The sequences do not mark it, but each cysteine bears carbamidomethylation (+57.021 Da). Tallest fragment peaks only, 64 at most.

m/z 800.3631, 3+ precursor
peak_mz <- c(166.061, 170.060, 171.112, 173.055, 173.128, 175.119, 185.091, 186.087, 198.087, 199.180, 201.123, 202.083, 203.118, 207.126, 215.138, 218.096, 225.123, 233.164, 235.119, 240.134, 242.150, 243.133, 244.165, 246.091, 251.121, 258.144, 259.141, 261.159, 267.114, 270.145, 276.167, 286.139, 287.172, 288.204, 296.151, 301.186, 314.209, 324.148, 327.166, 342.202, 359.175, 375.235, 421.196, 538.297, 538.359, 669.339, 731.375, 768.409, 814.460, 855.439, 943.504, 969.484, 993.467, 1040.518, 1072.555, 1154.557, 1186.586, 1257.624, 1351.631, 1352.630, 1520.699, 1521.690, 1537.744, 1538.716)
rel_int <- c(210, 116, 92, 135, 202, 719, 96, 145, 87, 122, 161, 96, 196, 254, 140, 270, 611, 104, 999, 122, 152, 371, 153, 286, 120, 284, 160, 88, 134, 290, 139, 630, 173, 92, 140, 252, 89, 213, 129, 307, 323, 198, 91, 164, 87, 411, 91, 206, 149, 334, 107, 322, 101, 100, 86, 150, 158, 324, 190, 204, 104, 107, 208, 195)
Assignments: y1 at 175.119, y2 at 276.167, y3 at 375.235, y4 at 538.297, y5 at 669.339, y6 at 768.409, y7 at 855.439, y8 at 969.484, y9 at 1040.518, y10 at 1154.557, b2 at 173.055, b3 at 286.139, y2-NH3 at 259.141, a3 at 258.144, internal PHW at 421.196
Shortlist:
  DGIFMPHWNM(ox)NANSVMYVTR (confidence 0.60)
  DGIFM(ox)PHWNMNANSVMYVTR (confidence 0.40)
The site of the modification is ambiguous.
Precursor neutral mass: 2398.067 Da

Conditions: Digested with trypsin. These are HCD spectra.